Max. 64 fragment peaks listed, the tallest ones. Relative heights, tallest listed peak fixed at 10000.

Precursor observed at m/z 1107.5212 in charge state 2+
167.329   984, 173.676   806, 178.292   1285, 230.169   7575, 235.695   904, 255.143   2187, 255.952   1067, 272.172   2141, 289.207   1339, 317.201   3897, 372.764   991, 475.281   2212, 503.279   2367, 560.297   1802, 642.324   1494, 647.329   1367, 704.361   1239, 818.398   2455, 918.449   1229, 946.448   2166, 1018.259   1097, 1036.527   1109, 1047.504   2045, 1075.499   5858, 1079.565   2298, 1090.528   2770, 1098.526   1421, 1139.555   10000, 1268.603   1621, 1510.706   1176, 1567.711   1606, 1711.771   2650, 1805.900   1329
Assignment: [+229.1629]-SWGSGGGQEPGGSQAAGGGQPR [fairly high, 90%]
Theoretical neutral mass: 2213.0413 Da
Bond coverage: 10 of 21
Source protein: RELT-like protein 2 (Rell2, Q8BRJ3)
Taxon: Mus musculus
Order taken from the database: P10-A15, A16-Q20, P21-R22
What each peak is: 230.169 = whole tag; 255.143 = y2-NH3; 272.172 = y2; 289.207 = a1; 317.201 = b1; 475.281 = a2; 503.279 = b2; 560.297 = b3; 642.324 = y7; 647.329 = b4; 704.361 = b5; 818.398 = b7; 946.448 = b8; 1047.504 = a9; 1075.499 = b9; 1098.526 = precursor-H2O 2+; 1139.555 = y13; 1268.603 = y14; 1510.706 = y17; 1567.711 = y18; 1711.771 = y20

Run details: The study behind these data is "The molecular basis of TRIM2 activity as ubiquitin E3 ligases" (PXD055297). Organisms in this study: Homo sapiens and Mus musculus. Experimental condition: method: TMT isobaric labelling, high pH reversed-phase fractionation, nanoLC-MS/MS DDA; fraction: fraction 7. Digestion: trypsin. Precursor fragmentation: HCD.